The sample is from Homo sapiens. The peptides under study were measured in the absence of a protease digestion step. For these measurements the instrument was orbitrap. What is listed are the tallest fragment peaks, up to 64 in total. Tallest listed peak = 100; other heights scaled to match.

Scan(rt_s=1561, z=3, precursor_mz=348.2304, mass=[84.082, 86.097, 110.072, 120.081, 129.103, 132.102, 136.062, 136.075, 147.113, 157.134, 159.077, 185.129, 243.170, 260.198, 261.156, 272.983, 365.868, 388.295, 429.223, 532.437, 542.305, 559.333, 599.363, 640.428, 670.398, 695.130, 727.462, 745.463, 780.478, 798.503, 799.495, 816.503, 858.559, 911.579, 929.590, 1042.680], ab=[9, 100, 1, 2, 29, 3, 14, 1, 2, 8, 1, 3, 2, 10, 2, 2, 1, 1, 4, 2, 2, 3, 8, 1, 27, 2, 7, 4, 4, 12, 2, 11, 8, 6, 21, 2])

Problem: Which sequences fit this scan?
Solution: IASNRIKKI
Estimated confidence: almost certain, 99%

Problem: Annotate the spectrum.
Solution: 84.08 K-NH3 immonium | 86.10 L/I immonium | 132.10 y1 | 157.13 a2 | 159.08 int(AS) | 185.13 b2 | 243.17 y2-NH3 | 260.20 y2 | 388.30 y3 | 429.22 int(ASNR) | 542.31 b5 | 858.56 y7 | 911.58 b8 | 929.59 y8 | 1042.68 precursor

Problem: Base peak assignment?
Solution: The signal at m/z 86.097 is annotated L/I immonium: the immonium ion of leucine or isoleucine.

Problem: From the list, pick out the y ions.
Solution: y1, y2, y3, y7 and y8.

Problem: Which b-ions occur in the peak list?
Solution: b2, b5 and b8.

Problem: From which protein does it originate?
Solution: Protein phosphatase 1 regulatory subunit 7 (PPP1R7, Q15435), residues 281 to 289.